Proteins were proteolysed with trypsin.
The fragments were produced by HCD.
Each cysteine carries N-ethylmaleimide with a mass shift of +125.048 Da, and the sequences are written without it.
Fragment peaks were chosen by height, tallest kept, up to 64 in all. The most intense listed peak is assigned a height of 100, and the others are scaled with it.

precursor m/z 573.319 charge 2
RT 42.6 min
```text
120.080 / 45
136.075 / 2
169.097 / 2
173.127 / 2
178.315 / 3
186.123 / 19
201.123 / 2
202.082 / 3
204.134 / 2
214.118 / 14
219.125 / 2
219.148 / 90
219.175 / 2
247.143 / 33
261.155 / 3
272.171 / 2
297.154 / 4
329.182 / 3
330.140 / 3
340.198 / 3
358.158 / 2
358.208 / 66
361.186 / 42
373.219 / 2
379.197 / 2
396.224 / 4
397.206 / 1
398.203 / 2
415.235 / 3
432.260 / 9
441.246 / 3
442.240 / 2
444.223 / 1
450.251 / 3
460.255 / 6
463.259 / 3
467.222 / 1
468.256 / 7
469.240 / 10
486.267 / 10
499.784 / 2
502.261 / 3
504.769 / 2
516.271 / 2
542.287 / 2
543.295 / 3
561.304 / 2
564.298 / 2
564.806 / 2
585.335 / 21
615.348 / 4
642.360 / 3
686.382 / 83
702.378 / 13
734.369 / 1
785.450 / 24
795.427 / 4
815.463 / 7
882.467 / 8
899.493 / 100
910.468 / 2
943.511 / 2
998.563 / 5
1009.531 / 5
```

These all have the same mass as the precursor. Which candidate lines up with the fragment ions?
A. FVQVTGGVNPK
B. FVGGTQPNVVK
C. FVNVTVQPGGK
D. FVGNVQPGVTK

Candidate C: FVNVTVQPGGK.

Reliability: very high
Assigned peaks: immonium F = 120.080 | int VT-CO = 173.127 | y2-H2O = 186.123 | int VT = 201.123 | y2 = 204.134 | int VN = 214.118 | a2 = 219.148 | b2 = 247.143 | y3 = 261.155 | int TVQ = 329.182 | y4-H2O = 340.198 | y4 = 358.208 | b3 = 361.186 | a4 = 432.260 | y9-H2O²⁺ = 441.246 | b4-H2O = 442.240 | y9²⁺ = 450.251 | b4 = 460.255 | y5-NH3 = 469.240 | y5 = 486.267 | y10²⁺ = 499.784 | b5-H2O = 543.295 | b5 = 561.304 | precursor-NH3²⁺ = 564.806 | y6 = 585.335 | b6-H2O = 642.360 | y7 = 686.382 | y8 = 785.450 | y9-NH3 = 882.467 | y9 = 899.493 | y10 = 998.563